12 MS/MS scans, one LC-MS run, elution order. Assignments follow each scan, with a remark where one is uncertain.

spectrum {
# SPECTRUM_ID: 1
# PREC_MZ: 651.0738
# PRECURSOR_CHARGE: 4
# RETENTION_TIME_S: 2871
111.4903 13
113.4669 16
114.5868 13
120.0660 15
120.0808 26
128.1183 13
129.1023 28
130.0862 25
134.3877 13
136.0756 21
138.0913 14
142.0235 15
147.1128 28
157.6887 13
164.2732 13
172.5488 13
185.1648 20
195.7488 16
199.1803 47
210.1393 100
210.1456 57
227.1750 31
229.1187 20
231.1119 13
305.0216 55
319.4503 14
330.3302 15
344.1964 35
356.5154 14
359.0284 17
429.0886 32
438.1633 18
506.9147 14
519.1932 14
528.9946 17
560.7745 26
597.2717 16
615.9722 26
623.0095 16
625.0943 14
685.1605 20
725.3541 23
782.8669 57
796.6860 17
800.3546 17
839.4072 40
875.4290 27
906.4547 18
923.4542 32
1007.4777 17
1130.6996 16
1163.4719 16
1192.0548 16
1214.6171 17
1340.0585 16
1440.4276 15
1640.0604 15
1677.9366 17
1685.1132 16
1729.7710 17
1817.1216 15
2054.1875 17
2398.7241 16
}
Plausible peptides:
1) LLEESPSPALDSEIREQM[Oxidation]GDAAVK | very likely
Modified residues: oxidation on M18; Backbone bonds with an ion: 7 of 23
Identified fragments:
y(1)-18	129.10
y(1)-17	130.09
y(1)	147.11
a(2)	199.18
b(2)	227.18
y(10)^2+	560.77
y(17)^3+	615.97
y(13)^2+	725.35
y(14)^2+	782.87
y(15)^2+	839.41
b(16)-17^2+	875.43
b(9)-18	906.45
y(17)^2+	923.45

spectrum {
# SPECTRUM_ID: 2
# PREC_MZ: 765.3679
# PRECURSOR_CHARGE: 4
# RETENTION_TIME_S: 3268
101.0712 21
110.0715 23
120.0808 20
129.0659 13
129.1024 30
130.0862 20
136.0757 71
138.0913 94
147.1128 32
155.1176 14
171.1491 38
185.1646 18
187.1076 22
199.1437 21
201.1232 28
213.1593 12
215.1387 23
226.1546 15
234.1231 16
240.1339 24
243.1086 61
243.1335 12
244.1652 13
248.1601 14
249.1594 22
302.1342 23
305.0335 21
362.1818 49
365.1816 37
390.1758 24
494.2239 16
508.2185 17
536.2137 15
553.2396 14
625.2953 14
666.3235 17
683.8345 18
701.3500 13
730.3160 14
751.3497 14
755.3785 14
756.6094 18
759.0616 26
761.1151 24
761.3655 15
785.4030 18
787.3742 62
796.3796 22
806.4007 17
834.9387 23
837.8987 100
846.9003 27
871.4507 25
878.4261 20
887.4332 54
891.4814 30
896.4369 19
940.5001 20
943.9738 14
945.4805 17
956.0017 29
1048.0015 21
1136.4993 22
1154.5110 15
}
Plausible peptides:
1) AGNFYLDNTGTLVTGDGYHVLNM[Oxidation]NGGTIK | very likely
Modified residues: oxidation on M23; Backbone bonds with an ion: 10 of 28
Identified fragments:
a(2)	101.07
imm H	110.07
imm F	120.08
b(2)	129.07
y(1)-18	129.10
y(1)-17	130.09
imm Y	136.08
y(1)	147.11
LV-28 internal	185.16
y(4)-17^2+	201.12
LV internal	213.16
TL internal	215.14
b(3)	243.11
a(4)	362.18
b(4)	390.18
b(5)-17	536.21
b(5)	553.24
b(6)	666.32
y(13)-18^2+	701.35
prec-17^4+	761.12
prec-17^4+ M+1	761.37
y(15)-18^2+	787.37
y(15)^2+	796.38
y(16)-18^2+	837.90
y(16)^2+	846.90
y(17)-18^2+	887.43
y(17)^2+	896.44
y(18)-18^2+	943.97
y(9)-18	945.48
b(11)-18	1136.50
b(11)	1154.51

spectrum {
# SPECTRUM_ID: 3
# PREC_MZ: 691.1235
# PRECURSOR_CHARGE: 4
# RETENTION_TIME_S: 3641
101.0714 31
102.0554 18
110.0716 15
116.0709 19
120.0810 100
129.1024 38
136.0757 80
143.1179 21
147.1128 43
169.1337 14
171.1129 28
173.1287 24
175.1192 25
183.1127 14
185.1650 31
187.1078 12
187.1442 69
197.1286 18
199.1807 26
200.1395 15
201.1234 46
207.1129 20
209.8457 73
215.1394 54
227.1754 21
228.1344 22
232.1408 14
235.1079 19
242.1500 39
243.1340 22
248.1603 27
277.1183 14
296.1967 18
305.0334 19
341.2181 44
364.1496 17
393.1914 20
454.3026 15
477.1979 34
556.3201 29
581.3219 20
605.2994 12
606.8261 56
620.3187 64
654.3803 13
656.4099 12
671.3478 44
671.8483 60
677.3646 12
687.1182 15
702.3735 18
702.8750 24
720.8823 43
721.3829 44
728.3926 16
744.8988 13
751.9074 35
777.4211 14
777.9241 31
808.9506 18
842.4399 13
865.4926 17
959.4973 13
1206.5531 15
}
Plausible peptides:
1) LSLMVRPQLSTVVQPTYDIGAVAM[Oxidation]R | toss-up
Identified fragments:
imm Q	101.07
imm Y	136.08
a(2)	173.13
y(1)	175.12
b(2)-18	183.11
b(2)	201.12
b(3)-18	296.20
y(3)	393.19
y(6)-64	556.32
y(11)^2+	605.30
y(6)	620.32
b(12)-18^2+	654.38

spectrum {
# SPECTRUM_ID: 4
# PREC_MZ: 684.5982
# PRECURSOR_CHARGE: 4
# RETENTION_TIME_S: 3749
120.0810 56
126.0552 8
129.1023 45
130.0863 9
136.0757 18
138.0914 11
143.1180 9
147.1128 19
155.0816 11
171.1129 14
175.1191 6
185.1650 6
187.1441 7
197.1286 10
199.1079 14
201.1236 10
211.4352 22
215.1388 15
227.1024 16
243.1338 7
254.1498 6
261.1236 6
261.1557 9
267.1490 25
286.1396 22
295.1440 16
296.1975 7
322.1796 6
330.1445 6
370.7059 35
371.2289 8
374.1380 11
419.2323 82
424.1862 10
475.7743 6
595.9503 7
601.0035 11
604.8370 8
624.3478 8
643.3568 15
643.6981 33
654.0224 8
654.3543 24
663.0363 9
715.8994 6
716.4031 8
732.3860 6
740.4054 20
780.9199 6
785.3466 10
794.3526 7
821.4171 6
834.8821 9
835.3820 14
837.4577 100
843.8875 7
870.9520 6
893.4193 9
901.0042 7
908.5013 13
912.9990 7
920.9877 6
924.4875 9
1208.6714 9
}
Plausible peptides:
1) FFEAGSDQTKEPYSVVIPPPNVTGR | very likely
Modified residues: none; Backbone bonds with an ion: 9 of 24
Identified fragments:
imm F	120.08
imm Y	136.08
y(1)	175.12
EP-28 internal	199.11
VT internal	201.12
EP internal	227.10
PY internal	261.12
a(2)	267.15
b(2)	295.14
y(6)^2+	322.18
y(7)^2+	370.71
y(8)^2+	419.23
b(3)	424.19
y(9)^2+	475.77
y(6)	643.36
y(7)	740.41
b(14)-18^2+	785.35
b(14)^2+	794.35
b(15)-18^2+	834.88
b(15)-18^2+ M+1	835.38
y(8)	837.46
b(15)^2+	843.89
b(16)^2+	893.42

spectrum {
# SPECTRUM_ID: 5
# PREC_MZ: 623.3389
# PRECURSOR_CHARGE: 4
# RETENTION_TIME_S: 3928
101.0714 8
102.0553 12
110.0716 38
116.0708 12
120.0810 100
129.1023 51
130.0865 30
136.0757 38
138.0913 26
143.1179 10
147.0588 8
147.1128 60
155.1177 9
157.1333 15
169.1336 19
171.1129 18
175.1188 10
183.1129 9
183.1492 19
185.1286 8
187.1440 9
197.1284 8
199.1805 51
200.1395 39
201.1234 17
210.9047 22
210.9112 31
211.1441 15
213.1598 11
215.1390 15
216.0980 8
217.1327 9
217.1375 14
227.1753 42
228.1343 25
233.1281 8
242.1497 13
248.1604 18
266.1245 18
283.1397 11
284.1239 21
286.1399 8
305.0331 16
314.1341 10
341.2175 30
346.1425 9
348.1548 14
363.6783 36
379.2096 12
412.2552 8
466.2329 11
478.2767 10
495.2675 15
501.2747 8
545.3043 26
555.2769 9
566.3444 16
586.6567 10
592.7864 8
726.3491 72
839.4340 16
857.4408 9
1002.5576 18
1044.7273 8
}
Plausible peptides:
1) ILNIASEAGVKPLPTM[Oxidation]IPYSMTK | very likely
Modified residues: oxidation on M16; Backbone bonds with an ion: 8 of 22
Identified fragments:
imm E	102.06
y(2)-17^2+	116.07
y(1)-18	129.10
y(1)-17	130.09
imm Y	136.08
y(1)	147.11
a(2)	199.18
b(2)	227.18
AGV internal	228.13
y(2)	248.16
b(3)	341.22
PTM[Oxidation] internal	346.14
PYS internal	348.15
y(6)^2+	363.68
LNIA internal	412.26
y(4)	466.23
y(10)^2+	592.79
y(6)	726.35
y(7)	839.43

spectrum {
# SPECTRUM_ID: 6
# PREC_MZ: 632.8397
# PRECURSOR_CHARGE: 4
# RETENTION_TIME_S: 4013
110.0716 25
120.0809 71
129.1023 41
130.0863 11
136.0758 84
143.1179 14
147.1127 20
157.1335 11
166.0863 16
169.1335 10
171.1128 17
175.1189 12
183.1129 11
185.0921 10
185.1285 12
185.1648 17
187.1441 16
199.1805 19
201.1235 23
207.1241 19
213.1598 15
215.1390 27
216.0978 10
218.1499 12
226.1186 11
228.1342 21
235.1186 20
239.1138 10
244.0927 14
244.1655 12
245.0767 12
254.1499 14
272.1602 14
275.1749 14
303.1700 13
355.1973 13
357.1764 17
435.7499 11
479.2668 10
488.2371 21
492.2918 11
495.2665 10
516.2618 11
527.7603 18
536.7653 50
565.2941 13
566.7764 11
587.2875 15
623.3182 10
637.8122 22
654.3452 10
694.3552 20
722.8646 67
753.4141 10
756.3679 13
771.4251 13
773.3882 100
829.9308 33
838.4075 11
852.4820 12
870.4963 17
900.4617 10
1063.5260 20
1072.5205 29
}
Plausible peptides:
1) LNEITTVVITGLTTPHC[+71.0371]VSTTTR | very likely
Identified fragments:
imm H	110.07
GL-28 internal	143.12
GL internal	171.11
y(1)	175.12
TV-18 internal	183.11
VI-28 internal	185.16
IT-28 internal	187.14
TV internal	201.12
PH-28 internal	207.12
VI internal	213.16
IT internal	215.14
NE-28 internal	216.10
b(2)	228.13
PH internal	235.12
NE internal	244.09
ITG-18 internal	254.15
ITG internal	272.16
b(3)	357.18
y(8)^2+	488.24
y(9)-18^2+	527.76
y(9)^2+	536.77
y(5)	565.29
y(10)^2+	587.29
y(11)^2+	637.81
b(6)-18	654.35
y(12)^2+	694.36
y(13)^2+	722.86
b(7)-18	753.41
b(7)	771.43
y(14)^2+	773.39
y(15)^2+	829.93
y(7)	838.41
b(8)-18	852.48
b(8)	870.50
y(9)	1072.52

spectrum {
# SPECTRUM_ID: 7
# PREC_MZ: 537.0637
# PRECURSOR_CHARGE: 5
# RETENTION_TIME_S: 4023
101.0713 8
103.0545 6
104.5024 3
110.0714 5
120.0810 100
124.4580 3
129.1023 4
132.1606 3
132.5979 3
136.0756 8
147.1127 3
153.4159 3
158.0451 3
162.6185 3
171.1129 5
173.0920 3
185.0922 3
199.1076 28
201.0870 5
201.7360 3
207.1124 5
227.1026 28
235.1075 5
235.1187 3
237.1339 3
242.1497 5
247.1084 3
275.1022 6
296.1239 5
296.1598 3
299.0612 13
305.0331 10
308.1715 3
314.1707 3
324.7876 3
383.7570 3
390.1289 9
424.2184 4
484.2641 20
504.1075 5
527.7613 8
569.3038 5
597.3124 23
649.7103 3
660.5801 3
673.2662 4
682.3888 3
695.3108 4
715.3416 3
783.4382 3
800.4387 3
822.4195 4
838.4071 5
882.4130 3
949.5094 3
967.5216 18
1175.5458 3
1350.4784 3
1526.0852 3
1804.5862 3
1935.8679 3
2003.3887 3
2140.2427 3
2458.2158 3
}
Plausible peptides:
1) EALQQYM[Oxidation]SFQFVPEPSTLDAHVK | very likely
Modified residues: oxidation on M7; Backbone bonds with an ion: 8 of 22
Identified fragments:
imm Q	101.07
imm H	110.07
imm F	120.08
y(1)-18	129.10
imm Y	136.08
y(1)	147.11
a(2)	173.09
PS internal	185.09
PE-28 internal	199.11
b(2)	201.09
SF-28 internal	207.11
PE internal	227.10
SF internal	235.11
HV internal	237.13
LQ internal	242.15
b(3)-18	296.16
AHV internal	308.17
b(3)	314.17
b(4)-18	424.22
y(9)^2+	484.26
y(5)	569.30
y(11)^2+	597.31
y(6)	682.39
b(6)-18	715.34
y(7)	783.44
y(9)-18	949.51
y(9)	967.52

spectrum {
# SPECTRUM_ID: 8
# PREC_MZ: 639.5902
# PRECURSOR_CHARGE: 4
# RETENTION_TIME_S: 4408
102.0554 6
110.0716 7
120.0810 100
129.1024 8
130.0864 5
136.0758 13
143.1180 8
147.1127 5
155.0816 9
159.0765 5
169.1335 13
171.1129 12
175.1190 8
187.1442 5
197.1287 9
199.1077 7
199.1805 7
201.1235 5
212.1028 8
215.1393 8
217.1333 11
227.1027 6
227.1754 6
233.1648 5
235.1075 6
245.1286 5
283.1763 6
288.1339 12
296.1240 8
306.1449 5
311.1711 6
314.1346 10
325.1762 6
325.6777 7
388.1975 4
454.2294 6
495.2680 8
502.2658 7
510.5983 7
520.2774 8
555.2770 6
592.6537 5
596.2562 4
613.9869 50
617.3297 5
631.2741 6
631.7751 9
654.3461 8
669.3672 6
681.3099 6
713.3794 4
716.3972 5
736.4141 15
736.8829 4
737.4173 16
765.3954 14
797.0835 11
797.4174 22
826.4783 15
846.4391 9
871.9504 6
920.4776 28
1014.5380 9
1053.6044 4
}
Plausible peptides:
1) ASFITPVPGGVGPM[Oxidation]TITMLAHNTVK | likely
2) ASFITPVPGGVGPMTITM[Oxidation]LAHNTVK | long shot
Identified fragments (first sequence):
imm H	110.07
imm F	120.08
y(1)-18	129.10
y(1)-17	130.09
y(1)	147.11
PG internal	155.08
b(2)	159.08
PV-28 internal	169.13
TP-28 internal	171.11
IT-28 internal	187.14
PV internal	197.13
TP internal	199.11
TV internal	201.12
PGG internal	212.10
IT internal	215.14
SF internal	235.11
b(3)-18	288.13
b(3)	306.14
VPGG internal	311.17
b(5)-18	502.27
y(14)^3+	510.60
b(5)	520.28
y(18)^3+	613.99
b(6)	617.33
y(6)	669.37
b(7)	716.40
y(13)^2+	736.88
y(14)^2+	765.40
y(17)^2+	871.95
y(18)^2+	920.48
y(9)	1014.54

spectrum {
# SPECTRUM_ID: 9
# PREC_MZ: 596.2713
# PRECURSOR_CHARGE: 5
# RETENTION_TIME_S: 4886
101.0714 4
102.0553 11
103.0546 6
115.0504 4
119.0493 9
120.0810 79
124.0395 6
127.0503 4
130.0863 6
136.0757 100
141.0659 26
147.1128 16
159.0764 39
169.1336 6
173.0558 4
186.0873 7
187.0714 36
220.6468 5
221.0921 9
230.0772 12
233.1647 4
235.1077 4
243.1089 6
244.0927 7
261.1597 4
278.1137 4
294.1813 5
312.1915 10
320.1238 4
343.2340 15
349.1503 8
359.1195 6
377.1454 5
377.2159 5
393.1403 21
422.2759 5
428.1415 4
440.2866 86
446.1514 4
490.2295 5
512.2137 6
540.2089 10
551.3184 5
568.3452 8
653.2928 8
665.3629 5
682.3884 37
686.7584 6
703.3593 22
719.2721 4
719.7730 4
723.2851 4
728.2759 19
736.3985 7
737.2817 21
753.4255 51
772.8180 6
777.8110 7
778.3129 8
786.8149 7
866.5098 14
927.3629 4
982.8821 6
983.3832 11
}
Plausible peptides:
1) GEGDSPWEHFDDTVYGGDFLANQPPVK | near certain
Modified residues: none; Backbone bonds with an ion: 15 of 26
Identified fragments:
imm Q	101.07
imm E	102.06
GG internal	115.05
imm F	120.08
y(1)-17	130.09
imm Y	136.08
y(1)	147.11
a(2)	159.08
GD internal	173.06
AN internal	186.09
b(2)	187.07
y(4)^2+	220.65
YG internal	221.09
GGD internal	230.08
FL-28 internal	233.16
NQ internal	243.11
b(3)	244.09
FL internal	261.16
YGG internal	278.11
PPV internal	294.18
GDF internal	320.12
y(3)	343.23
b(4)	359.12
GGDF internal	377.15
y(7)^2+	377.22
YGGD internal	393.14
y(4)-18	422.28
b(5)-18	428.14
y(4)	440.29
b(5)	446.15
y(5)-17	551.32
y(5)	568.35
y(6)-17	665.36
y(6)	682.39
b(12)^2+	686.76
y(13)^2+	703.36
b(13)-18^2+	728.28
y(7)-17	736.40
b(13)^2+	737.28
y(7)	753.43
b(14)-18^2+	777.81
b(14)-18^2+ M+1	778.31
b(14)^2+	786.81
y(8)	866.51
b(18)^2+	982.88
b(18)^2+ M+1	983.38

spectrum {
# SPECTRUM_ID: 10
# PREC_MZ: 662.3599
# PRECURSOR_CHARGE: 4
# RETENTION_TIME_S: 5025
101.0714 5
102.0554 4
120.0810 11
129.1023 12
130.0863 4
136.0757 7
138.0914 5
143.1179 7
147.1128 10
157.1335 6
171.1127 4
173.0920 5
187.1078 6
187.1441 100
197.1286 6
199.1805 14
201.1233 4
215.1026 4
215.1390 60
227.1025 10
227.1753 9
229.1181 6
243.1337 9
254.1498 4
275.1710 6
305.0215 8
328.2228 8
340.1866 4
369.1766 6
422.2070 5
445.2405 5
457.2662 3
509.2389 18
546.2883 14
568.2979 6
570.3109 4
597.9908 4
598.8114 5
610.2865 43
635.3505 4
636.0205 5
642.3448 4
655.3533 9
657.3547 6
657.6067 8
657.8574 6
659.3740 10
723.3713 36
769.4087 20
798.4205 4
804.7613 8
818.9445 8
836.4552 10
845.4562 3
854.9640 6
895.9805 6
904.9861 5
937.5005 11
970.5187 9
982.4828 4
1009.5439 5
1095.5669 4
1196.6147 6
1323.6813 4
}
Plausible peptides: unidentified

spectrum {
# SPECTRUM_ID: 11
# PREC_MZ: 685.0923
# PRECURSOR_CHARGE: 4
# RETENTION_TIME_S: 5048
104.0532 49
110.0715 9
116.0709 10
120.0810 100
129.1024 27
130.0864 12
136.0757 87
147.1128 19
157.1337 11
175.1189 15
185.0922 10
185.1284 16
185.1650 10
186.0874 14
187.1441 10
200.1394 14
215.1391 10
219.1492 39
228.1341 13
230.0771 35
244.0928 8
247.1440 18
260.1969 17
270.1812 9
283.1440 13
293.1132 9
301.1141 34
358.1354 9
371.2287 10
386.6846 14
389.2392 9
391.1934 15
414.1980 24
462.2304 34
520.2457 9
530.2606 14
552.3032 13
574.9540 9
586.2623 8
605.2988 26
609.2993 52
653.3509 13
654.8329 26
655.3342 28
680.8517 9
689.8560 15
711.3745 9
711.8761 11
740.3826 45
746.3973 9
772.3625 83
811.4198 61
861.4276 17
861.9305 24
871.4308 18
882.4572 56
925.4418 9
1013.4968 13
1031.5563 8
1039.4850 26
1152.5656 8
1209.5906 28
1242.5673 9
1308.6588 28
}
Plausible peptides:
1) DPFGIKPLYYTTINDQVYFASER | very likely
Modified residues: none; Backbone bonds with an ion: 8 of 22
Identified fragments:
imm F	120.08
imm Y	136.08
y(1)	175.12
a(2)	185.09
NDQ internal	358.14
y(6)^2+	386.68
y(3)	391.19
y(4)	462.23
b(5)	530.26
y(5)	609.30
b(12)-18^2+	689.86
b(13)-18^2+	746.40
y(6)	772.36
b(15)-17^2+	861.43
b(15)-17^2+ M+1	861.93
y(7)	871.43
b(9)	1031.56

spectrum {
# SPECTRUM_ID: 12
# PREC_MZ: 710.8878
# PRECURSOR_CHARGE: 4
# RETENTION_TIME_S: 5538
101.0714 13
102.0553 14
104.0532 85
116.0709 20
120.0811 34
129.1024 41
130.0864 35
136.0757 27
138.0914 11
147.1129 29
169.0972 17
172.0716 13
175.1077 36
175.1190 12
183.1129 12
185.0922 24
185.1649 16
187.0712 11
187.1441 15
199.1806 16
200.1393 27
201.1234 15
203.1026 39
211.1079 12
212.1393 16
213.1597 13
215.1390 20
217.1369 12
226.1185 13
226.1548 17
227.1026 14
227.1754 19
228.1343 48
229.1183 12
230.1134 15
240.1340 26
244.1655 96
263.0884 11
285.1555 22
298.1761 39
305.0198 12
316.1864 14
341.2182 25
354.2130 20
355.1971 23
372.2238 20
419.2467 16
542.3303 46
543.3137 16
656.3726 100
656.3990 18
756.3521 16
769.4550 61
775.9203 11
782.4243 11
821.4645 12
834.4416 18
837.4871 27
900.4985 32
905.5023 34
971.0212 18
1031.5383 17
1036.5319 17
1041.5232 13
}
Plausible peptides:
1) TTLLNLLATIDKPTQGEMMINGIQPK | very likely
Modified residues: none; Backbone bonds with an ion: 12 of 25
Identified fragments:
imm Q	101.07
imm E	102.06
imm M	104.05
y(1)-18	129.10
y(1)-17	130.09
y(1)	147.11
NG internal	172.07
a(2)	175.11
b(2)-18	185.09
GE internal	187.07
TL-28 internal	187.14
LL-28 internal	199.18
LN-28 internal	200.14
ID-28 internal	201.12
b(2)	203.10
TL internal	215.14
QP internal	226.12
y(2)-18	226.15
LL internal	227.18
LN internal	228.13
ID internal	229.12
TQ internal	230.11
y(2)	244.17
MM internal	263.09
ING internal	285.16
b(3)-18	298.18
b(3)	316.19
LLN internal	341.22
y(3)-18	354.21
y(3)-17	355.20
y(3)	372.22
y(5)	542.33
b(5)	543.31
y(6)	656.37
b(6)	656.40
y(7)	769.46
y(8)	900.50
b(17)^2+	905.50
b(18)^2+	971.02
y(9)	1031.54

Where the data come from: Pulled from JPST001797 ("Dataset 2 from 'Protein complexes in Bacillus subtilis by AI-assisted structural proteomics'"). The sample is from Bacillus subtilis subsp. subtilis str. 168. Sample conditions: strain: 168; material: cell debris (insoluble fraction); treatment: in-cell crosslinking with DSSO; fraction: SCX 2, SEC 7. Protein digestion was performed with trypsin. The instrument in this experiment was Q Exactive HF.